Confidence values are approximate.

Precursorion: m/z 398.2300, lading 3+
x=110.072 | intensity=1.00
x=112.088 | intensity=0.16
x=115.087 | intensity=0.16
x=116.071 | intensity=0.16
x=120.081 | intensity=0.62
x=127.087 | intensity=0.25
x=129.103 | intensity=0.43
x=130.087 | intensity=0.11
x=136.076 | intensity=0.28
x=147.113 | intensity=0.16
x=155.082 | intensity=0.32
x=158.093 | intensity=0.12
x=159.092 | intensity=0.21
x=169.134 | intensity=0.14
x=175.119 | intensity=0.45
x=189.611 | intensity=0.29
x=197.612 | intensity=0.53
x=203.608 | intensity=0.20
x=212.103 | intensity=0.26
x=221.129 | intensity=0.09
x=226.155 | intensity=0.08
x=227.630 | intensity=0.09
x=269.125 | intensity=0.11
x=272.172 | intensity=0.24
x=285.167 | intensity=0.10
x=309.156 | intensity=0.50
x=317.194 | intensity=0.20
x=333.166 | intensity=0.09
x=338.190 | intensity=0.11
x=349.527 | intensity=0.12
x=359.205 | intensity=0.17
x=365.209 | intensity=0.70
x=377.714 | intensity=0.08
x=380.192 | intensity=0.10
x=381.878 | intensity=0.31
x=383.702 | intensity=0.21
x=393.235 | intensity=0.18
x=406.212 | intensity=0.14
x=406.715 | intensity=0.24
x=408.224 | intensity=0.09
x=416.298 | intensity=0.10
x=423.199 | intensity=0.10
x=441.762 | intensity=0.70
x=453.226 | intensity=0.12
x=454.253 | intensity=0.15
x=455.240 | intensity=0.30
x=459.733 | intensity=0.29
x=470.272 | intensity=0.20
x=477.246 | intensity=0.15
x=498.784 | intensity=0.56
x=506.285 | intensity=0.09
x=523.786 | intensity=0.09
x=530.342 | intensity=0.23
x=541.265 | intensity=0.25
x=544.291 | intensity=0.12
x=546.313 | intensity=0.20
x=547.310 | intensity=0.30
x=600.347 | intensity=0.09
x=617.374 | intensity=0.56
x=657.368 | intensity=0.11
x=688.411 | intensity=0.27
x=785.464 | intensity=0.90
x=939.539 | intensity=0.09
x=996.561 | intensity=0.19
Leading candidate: VPGGPPASNLRK [90%]
PTMs: none
Chemical formula: C52H89N17O15
Monoisotopic mass: 1191.6724 Da
Precursor error: -3.5 ppm
Intensity explained: 46%
Cleavages seen: 10 of 11
Organism: Homo sapiens
Observed mass: 1191.668 Da
Fragment matches: 785.464 (y7), 441.762 (y8²⁺), 365.209 (y11³⁺), 617.374 (y5), 498.784 (y10²⁺), 309.156 (internal PGGP), 129.103 (y1-H2O), 547.310 (y11²⁺), 688.411 (y6), 212.103 (internal PGG), 530.342 (y4), 470.272 (y9²⁺), 996.561 (y10), 393.235 (y7²⁺), 112.088 (imm R-NH3), 147.113 (y1), 477.246 (internal PGGPPA), 169.134 (a2), 406.212 (internal PGGPP), 130.087 (y1-NH3), 416.298 (y3), 600.347 (y5-NH3), 939.539 (y9), 408.224 (b5), 523.786 (b11²⁺), 226.155 (a3)

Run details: The origin of the sample is Homo sapiens. Sample details: strain: HEK293; material: cells; fraction: 07. The enzyme used for digestion was trypsin. The method of fragmentation was HCD.